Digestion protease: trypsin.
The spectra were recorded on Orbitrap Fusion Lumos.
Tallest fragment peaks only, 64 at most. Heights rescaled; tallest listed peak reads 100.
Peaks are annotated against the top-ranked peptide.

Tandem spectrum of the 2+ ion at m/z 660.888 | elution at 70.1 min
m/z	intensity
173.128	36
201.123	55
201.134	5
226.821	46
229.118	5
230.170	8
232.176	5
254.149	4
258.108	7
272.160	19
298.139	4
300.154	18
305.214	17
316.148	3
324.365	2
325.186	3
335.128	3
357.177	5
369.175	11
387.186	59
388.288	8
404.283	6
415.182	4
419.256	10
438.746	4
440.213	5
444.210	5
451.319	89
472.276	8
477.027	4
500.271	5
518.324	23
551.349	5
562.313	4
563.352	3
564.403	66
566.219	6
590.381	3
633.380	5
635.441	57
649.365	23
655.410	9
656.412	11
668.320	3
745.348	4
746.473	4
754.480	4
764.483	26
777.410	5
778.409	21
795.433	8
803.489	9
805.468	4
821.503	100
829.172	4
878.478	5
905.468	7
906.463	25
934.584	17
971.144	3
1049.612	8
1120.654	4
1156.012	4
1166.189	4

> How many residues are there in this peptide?
Peptide length = 10 residues.

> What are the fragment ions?
821.50 → y5+
451.32 → y1+
564.40 → y2+
387.19 → b4+
635.44 → y3+
201.12 → b2+
173.13 → a2+
764.48 → y4+
272.16 → b3+
300.15 → int LAD
934.58 → y6+
305.21 → whole tag
369.18 → b4-H2O+
803.49 → y5-H2O+
1049.61 → y7+
472.28 → a5+
258.11 → int GEA
229.12 → int DI
357.18 → int ADIG
500.27 → b5+
254.15 → b3-H2O+
1120.65 → y8+
746.47 → y4-H2O+
415.18 → int DIGE
668.32 → b7-H2O+

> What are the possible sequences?
SLADIGEALK(tmtpro) (confidence 0.99)

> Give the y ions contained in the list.
y1, y2, y3, y4, y5, y6, y7 and y8.